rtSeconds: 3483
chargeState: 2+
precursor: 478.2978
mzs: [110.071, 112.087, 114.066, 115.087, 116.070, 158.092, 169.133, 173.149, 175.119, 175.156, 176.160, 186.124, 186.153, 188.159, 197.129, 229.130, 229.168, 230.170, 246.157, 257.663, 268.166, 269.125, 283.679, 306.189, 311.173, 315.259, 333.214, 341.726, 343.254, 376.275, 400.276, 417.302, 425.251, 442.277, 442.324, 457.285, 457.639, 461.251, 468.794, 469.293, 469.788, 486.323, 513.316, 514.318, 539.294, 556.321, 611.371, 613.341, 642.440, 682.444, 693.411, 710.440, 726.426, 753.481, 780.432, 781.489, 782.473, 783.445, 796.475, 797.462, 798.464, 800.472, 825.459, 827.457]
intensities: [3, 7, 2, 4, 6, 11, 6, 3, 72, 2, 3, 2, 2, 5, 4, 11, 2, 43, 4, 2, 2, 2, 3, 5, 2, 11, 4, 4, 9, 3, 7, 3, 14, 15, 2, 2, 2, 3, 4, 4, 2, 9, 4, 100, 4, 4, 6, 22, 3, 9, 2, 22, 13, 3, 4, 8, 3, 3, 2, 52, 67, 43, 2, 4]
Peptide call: (+229.16)-LGNPVAR, very high, 99%
Modified residues: a TMT 6/10/11-plex tag on the N-terminus; Molecular formula: C39[13C]4H75N12[15N]O11; Calculated mass: 954.5814 Da; Source protein: Chaperone protein DnaJ (dnaJ, Q5N0G1); Species: Synechococcus sp.; Precursor neutral mass: 954.581 Da
What each peak is: 514.32 is b3 | 175.12 is y1 | 230.17 is cleaved tag | 613.34 is y6 | 710.44 is b5 | 442.28 is y4 | 425.25 is y4-NH3 | 315.26 is a1 | 158.09 is y1-NH3 | 229.13 is y2-NH3 | 343.25 is b1 | 682.44 is a5 | 486.32 is a3 | 400.28 is b2 | 112.09 is imm(R-NH3) | 611.37 is b4 | 169.13 is internal PV-CO | 469.29 is precursor-H2O^2+ | 246.16 is y2 | 197.13 is internal PV | 539.29 is y5-NH3 | 556.32 is y5 | 311.17 is internal NPV | 469.79 is precursor-NH3^2+ | 269.13 is internal GNP | 268.17 is internal PVA | 693.41 is b5-NH3

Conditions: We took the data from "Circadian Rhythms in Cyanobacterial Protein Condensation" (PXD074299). The sample was obtained from Synechococcus elongatus PCC 7942 = FACHB-805. Sample details: strain: PCC 7942; time: dusk; extract: insoluble pellet fraction. Proteolysis: trypsin. For these measurements the instrument was Orbitrap Fusion Lumos and fragmentation was done by HCD.